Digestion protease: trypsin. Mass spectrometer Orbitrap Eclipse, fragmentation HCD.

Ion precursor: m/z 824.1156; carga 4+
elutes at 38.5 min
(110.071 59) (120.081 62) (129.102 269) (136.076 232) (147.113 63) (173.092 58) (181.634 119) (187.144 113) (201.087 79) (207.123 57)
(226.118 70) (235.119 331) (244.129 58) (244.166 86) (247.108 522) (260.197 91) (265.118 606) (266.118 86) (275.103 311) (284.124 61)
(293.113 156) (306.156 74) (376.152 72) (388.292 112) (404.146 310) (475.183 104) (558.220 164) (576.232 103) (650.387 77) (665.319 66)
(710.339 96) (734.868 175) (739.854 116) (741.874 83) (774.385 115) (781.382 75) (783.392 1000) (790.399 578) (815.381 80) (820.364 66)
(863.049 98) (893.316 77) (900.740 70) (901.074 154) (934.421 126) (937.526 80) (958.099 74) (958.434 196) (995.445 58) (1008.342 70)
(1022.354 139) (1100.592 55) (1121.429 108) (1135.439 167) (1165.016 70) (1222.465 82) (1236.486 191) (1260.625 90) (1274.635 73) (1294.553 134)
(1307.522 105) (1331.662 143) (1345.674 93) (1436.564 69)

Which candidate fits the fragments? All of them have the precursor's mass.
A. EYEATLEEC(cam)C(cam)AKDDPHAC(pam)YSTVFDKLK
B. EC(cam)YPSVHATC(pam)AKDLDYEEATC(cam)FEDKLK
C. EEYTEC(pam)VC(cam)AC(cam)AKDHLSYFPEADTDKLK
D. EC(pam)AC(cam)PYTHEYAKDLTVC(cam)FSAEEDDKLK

Which one? A, EYEATLEEC(cam)C(cam)AKDDPHAC(pam)YSTVFDKLK. Matching b and y ions: 17 for A, 3 for B, 4 for C and 3 for D.

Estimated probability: 0.90
Labelled peaks:
ion	m/z
y1	147.11
y2	260.20
y3	388.29
y5	650.39
y8	937.53
y9	1100.59
y10	1274.64
y11	1345.67
y12++	741.87
y13++	790.40
y19++	1165.02
y21+++	863.05
y22+++	900.74
y23+++	934.42
y24+++	958.10
b2	293.11
b20++	1222.47
y1-H2O	129.10
y13-H2O++	781.38
b2-H2O	275.10
b3-H2O	404.15
b4-H2O	475.18
b5-H2O	576.23
a2	265.12
int AT	173.09
int EA	201.09
int PH-CO	207.12
int PH	235.12
int KD	244.13
int PHA	306.16
imm. H	110.07
imm. F	120.08
imm. Y	136.08
y22+++ 13C	901.07
y24+++ 13C	958.43